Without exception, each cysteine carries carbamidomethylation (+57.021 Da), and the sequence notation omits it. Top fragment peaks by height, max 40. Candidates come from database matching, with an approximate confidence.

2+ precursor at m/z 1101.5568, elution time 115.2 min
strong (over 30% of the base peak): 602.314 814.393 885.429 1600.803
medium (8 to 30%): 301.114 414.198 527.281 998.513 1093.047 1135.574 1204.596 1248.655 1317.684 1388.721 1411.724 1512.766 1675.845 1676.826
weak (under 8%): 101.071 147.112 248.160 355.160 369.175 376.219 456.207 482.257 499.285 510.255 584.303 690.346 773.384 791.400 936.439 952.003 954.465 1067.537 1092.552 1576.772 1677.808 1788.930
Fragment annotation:
- y1 +K, 147.11
- y2 +T, 248.16
- y3 +Q, 376.22
- y5 +PE, 602.31
- y7 +PD, 814.39
- y8 +A, 885.43
- y9 +L, 998.51
- y10 +H, 1135.57
- y11 +L, 1248.66
- y12 +Y, 1411.72
- y13 +T, 1512.77
- y14 +Y, 1675.85
- y15 +L, 1788.93
- b3 +DGQ, 301.11
- b4 +L, 414.20
- b5 +L, 527.28
- b6 +Y, 690.35
- b7 +T, 791.40
- b8 +Y, 954.47
- b9 +L, 1067.54
- b10 +H, 1204.60
- b11 +L, 1317.68
- b12 +A, 1388.72
- b14 +PD, 1600.80
- y5-H2O, 584.30
- b5-NH3, 510.26
- b7-H2O, 773.38
- b8-H2O, 936.44
- a5, 499.29
- prec-H2O 2+, 1092.55
- prec-NH3 2+, 1093.05
- PEQ internal, 355.16
- PEQT internal, 456.21
- imm(Q), 101.07
ID: DGQLLYTYLHLAPDPEQTK (confidence 0.99)
Modifications: none
Molecular formula: C100H152N24O32
Monoisotopic mass: 2201.1004 Da
Precursor mass error: -0.6 ppm
Intensity explained: 93%
Bond coverage: 14 of 18
Order not fixed by the main ion series: D1-Q3, P13-D14, P15-E16

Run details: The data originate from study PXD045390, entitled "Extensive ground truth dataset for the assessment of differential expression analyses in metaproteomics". Cleavage enzyme: trypsin. Spectra from Orbitrap Exploris 480, fragmentation method HCD.